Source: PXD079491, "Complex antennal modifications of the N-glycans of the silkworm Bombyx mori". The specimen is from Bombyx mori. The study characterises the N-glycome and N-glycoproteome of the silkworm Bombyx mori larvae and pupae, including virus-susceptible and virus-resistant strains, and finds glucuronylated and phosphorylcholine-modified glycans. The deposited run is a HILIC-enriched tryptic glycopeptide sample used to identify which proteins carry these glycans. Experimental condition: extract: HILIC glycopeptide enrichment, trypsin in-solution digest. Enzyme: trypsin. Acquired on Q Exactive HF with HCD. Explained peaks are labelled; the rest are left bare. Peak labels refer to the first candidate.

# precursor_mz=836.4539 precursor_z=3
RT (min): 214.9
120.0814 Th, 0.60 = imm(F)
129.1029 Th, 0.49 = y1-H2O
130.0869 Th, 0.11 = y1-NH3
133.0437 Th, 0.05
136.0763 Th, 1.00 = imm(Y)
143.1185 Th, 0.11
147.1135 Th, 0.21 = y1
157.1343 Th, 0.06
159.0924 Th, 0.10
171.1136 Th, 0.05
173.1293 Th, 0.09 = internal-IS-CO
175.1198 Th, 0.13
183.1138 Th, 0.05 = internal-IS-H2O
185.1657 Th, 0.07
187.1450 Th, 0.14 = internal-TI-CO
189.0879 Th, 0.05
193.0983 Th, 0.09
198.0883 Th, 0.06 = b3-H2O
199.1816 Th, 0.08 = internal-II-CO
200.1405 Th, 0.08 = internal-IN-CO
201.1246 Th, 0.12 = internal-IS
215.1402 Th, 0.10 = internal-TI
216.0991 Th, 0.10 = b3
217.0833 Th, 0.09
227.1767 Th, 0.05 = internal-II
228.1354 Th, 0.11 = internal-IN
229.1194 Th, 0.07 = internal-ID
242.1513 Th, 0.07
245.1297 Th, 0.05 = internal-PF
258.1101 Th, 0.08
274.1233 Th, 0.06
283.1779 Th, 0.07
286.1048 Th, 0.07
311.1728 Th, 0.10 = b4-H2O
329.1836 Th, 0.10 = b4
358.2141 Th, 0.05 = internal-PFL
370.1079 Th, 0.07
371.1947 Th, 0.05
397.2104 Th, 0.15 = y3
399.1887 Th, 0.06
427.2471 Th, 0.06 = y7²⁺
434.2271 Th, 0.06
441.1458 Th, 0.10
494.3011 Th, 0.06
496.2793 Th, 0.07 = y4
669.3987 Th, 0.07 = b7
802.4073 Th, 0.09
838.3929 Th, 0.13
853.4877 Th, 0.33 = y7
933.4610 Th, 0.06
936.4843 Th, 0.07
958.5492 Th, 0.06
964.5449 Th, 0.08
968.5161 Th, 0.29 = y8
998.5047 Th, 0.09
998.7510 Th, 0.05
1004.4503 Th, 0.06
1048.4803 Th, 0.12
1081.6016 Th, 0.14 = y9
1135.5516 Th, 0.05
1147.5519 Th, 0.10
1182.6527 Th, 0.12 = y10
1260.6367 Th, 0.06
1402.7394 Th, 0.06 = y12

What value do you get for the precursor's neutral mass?
The expression (m/z − 1.00728) × 3 evaluates to 2506.340 Da.

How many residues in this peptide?
A total of 23 residues.

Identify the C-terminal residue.
Lysine [K].

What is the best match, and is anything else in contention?
GGTIINISSVYGYTIDPFLVSYK - 0.99

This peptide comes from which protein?
Alcohol dehydrogenase (A0A8R2C4V4), residues 155 to 177; the same sequence is also encoded elsewhere (other genes: 1).

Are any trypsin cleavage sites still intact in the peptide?
It has none.